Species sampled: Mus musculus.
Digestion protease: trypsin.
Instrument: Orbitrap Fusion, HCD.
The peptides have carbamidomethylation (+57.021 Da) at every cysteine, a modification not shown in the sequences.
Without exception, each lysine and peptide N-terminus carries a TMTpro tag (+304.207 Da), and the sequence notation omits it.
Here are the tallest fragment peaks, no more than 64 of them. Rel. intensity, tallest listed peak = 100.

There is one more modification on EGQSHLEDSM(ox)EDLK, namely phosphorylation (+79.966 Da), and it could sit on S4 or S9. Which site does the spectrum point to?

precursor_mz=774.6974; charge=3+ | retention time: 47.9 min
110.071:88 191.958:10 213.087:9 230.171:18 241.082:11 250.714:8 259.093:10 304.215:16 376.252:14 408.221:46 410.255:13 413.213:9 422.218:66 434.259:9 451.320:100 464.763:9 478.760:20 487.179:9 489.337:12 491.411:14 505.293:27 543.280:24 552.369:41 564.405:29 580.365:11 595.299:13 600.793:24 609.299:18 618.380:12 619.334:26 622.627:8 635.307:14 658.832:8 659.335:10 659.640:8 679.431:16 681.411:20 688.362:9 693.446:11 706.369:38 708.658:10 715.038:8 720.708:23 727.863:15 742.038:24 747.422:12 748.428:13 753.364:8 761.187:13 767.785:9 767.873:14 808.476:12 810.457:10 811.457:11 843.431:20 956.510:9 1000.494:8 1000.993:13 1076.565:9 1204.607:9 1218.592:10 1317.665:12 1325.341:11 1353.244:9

Putting the modification on S9 matches b5(2+) at 422.218, b7(2+) at 543.280 and b4 at 706.369; putting it on S4 does not. The modification is on S9: EGQSHLEDS(ph)M(ox)EDLK.

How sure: near certain
Peak labels: 451.320 is y1, 564.405 is y2, 679.431 is y3, 808.476 is y4, 434.259 is b1, 619.334 is b3, 706.369 is b4, 843.431 is b5, 422.218 is b5(2+), 956.510 is b6, 478.760 is b6(2+), 543.280 is b7(2+), 600.793 is b8(2+), 688.362 is b4-18, 413.213 is b5-18(2+), 635.307 is b9-98(2+), 742.038 is p-98(3+), 753.364 is p-64(3+), 110.071 is imm H